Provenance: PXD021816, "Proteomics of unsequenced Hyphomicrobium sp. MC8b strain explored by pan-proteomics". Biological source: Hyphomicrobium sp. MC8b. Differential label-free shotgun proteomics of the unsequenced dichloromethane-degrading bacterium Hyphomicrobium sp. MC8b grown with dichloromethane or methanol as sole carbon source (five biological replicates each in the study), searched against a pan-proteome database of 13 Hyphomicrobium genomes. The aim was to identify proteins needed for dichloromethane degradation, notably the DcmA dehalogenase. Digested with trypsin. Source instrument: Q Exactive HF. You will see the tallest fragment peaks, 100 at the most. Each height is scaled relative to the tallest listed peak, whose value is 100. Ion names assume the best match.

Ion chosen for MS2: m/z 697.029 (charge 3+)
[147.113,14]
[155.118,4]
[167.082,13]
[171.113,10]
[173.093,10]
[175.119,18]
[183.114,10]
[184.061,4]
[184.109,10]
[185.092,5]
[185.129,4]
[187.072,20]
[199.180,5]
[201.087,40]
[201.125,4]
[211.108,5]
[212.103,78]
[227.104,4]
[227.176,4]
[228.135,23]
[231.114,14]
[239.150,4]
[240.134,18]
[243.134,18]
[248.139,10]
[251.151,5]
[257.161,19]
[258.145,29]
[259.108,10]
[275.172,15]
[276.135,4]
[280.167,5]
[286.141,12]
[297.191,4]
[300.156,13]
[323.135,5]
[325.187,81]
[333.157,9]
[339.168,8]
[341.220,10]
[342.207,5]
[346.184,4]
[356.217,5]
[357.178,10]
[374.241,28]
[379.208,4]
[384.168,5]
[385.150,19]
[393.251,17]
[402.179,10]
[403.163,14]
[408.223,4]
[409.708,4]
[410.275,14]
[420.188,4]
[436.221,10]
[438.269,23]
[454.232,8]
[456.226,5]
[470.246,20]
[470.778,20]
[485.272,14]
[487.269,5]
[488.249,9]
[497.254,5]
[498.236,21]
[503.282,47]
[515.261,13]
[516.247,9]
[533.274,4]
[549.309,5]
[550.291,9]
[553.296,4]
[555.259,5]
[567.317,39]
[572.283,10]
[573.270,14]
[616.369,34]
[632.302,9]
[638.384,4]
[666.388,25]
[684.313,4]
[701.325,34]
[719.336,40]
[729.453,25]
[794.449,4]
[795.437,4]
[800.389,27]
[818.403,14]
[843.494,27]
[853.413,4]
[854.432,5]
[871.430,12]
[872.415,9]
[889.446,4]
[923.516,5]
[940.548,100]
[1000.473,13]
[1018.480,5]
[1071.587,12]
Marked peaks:
m/z 147.113: y1
m/z 275.172: y2
m/z 374.241: y3
m/z 503.282: y4
m/z 616.369: y5
m/z 729.453: y6
m/z 843.494: y7
m/z 940.548: y8
m/z 470.778: y8++
m/z 1071.587: y9
m/z 276.135: b2
m/z 333.157: b3
m/z 420.188: b4
m/z 533.274: b5
m/z 719.336: b7
m/z 818.403: b8
m/z 889.446: b9
m/z 1018.480: b10
m/z 257.161: y2-H2O
m/z 258.145: y2-NH3
m/z 485.272: y4-H2O
m/z 923.516: y8-NH3
m/z 259.108: b2-NH3
m/z 402.179: b4-H2O
m/z 403.163: b4-NH3
m/z 515.261: b5-H2O
m/z 516.247: b5-NH3
m/z 572.283: b6-H2O
m/z 573.270: b6-NH3
m/z 701.325: b7-H2O
m/z 800.389: b8-H2O
m/z 871.430: b9-H2O
m/z 872.415: b9-NH3
m/z 1000.473: b10-H2O
m/z 248.139: a2
m/z 171.113: internal IG
m/z 173.093: internal AE-CO
m/z 183.114: internal SI-H2O
m/z 184.109: internal PN-CO
m/z 187.072: internal GE
m/z 199.180: internal LI-CO
m/z 201.087: internal AE
m/z 201.125: internal SI
m/z 212.103: internal PN
m/z 227.176: internal LI
m/z 228.135: internal NL
m/z 243.134: internal IE
m/z 286.141: internal GEV
m/z 300.156: internal IGE
m/z 325.187: internal PNL
m/z 339.168: internal EVQ-H2O
m/z 341.220: internal NLI
m/z 356.217: internal LIE
m/z 357.178: internal EVQ
m/z 438.269: internal PNLI
m/z 456.226: internal MPNL
m/z 567.317: internal PNLIE
m/z 666.388: internal PNLIEV
Sequence: QFGSIGEVAEMPNLIEVQK, high
Modified residues: none
Elemental formula: C92H149N23O30S
Theoretical neutral mass: 2088.0561 Da
Matched intensity: 78%
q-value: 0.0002
Source protein: DNA-directed RNA polymerase subunit beta (rpoB, N0BCF3)
Residues: 14-32
Precursor neutral mass: 2088.065 Da